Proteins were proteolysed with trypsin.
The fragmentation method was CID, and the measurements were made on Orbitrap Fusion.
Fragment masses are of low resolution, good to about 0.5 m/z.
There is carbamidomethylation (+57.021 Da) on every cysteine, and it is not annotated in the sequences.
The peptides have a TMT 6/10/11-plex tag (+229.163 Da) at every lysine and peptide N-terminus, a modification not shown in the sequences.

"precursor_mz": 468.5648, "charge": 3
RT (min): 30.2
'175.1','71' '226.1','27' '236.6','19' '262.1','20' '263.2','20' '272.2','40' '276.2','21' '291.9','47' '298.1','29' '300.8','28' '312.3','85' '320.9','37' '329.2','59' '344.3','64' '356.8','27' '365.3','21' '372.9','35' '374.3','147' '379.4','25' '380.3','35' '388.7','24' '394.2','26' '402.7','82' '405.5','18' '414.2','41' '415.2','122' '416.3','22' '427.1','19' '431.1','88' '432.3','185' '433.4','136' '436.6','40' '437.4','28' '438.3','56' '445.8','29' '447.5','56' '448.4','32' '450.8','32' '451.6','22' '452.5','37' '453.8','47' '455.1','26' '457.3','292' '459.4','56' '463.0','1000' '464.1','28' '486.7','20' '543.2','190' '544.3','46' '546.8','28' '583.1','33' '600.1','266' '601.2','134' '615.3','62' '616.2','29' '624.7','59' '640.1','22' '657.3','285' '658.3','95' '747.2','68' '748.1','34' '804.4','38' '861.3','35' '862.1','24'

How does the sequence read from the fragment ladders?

Precursor: m/z 468.5648; charge: 3+; neutral mass: 1402.673 Da.

The y series is read from the C-terminus and starts from water plus a proton (19.018):
y1 175.1: +156.1 = R
y2 312.3: +137.2 = H
y4 600.1: +287.8 = maybe C(+57.02) + Q; order not shown
y5 747.2: +147.1 = F
y6 861.3: +114.1 = N
Step from the last y ion to MH+: 542.4 = a gap of unknown composition

b series (read from the N-terminus; start 1.007, a proton):
b1 344.3: +343.3 = N with the terminal +229.16
b2 415.2: +70.9 = A
b3 543.2: +128.0 = Q
b4 657.3: +114.1 = N
b5 804.4: +147.1 = F

Partial sequence: NAQNF[287.8 Da]HR.

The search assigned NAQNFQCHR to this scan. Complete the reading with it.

287.8 = QC[Carbamidomethyl] (calculated 288.089)
The whole peptide comes to 1402.673 Da, against 1402.673 measured.

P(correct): 99%
Assigned peaks:
y(1)+	175.1
y(2)+	312.3
y(4)+	600.1
y(5)+	747.2
y(5)++	374.3
y(6)+	861.3
y(6)++	431.1
b(1)+	344.3
b(2)+	415.2
b(3)+	543.2
b(4)+	657.3
b(5)+	804.4
b(5)++	402.7
b(8)++	615.3
precursor-H2O+++	463.0
b(2)+ isotope	416.3
b(3)+ isotope	544.3
y(4)+ isotope	601.2
b(4)+ isotope	658.3
y(5)+ isotope	748.1
y(6)+ isotope	862.1